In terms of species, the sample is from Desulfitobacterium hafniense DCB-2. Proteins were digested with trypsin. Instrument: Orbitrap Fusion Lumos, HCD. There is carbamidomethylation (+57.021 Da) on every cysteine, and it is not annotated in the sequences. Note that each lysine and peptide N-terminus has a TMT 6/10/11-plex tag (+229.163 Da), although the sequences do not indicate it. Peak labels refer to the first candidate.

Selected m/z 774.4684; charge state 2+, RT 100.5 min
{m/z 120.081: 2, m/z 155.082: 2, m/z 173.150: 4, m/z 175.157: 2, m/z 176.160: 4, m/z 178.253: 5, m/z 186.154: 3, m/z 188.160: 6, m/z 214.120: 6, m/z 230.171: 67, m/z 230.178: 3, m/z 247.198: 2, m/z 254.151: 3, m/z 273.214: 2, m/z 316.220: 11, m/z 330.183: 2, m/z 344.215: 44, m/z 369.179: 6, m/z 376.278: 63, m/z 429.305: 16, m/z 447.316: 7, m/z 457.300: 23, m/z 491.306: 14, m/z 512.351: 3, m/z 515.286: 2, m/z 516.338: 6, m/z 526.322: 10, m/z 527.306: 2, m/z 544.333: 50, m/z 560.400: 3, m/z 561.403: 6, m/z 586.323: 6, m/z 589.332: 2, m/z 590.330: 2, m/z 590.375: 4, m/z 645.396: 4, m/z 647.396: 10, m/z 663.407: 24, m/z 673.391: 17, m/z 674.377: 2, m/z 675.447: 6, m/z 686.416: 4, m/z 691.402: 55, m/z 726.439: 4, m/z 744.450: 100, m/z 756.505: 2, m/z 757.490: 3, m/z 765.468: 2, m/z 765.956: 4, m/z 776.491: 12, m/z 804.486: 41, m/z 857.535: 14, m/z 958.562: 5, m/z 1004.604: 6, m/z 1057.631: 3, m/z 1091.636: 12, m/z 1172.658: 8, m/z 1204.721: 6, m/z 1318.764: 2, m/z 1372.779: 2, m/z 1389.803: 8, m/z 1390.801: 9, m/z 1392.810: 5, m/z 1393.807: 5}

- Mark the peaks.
  376.278 [y1 +K], 491.306 [y2 +D], 590.375 [y3 +V], 647.396 [y4 +G], 744.450 [y5 +P], 857.535 [y6 +L], 1004.604 [y7 +F], 1091.636 [y8 +S], 1204.721 [y9 +L], 344.215 [b1 +N], 457.300 [b2 +L], 544.333 [b3 +S], 691.402 [b4 +F], 804.486 [b5 +L], 958.562 [b7 +PG], 1057.631 [b8 +V], 1172.658 [b9 +D], 726.439 [y5-H2O], 526.322 [b3-H2O], 527.306 [b3-NH3], 673.391 [b4-H2O], 674.377 [b4-NH3], 316.220 [a1], 429.305 [a2], 516.338 [a3], 663.407 [a4], 776.491 [a5], 765.468 [precursor-H2O 2+], 765.956 [precursor-NH3 2+], 155.082 [int(PG)], 254.151 [int(PGV)], 369.179 [int(PGVD)], 120.081 [immonium F], 230.171 [whole tag]

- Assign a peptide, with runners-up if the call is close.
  {"NLSFLPGVDK": 0.99}

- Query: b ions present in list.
  b1, b2, b3, b4, b5, b7, b8 and b9.

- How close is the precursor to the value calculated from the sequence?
  The deviation from the calculated m/z of 774.4635 is +6.3 ppm.

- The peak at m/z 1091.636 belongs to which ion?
  The peak at m/z 1091.636 is the ion y8, which here means the last 8 residues (SFLPGVDK), charge 1+.

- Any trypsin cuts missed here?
  There are none.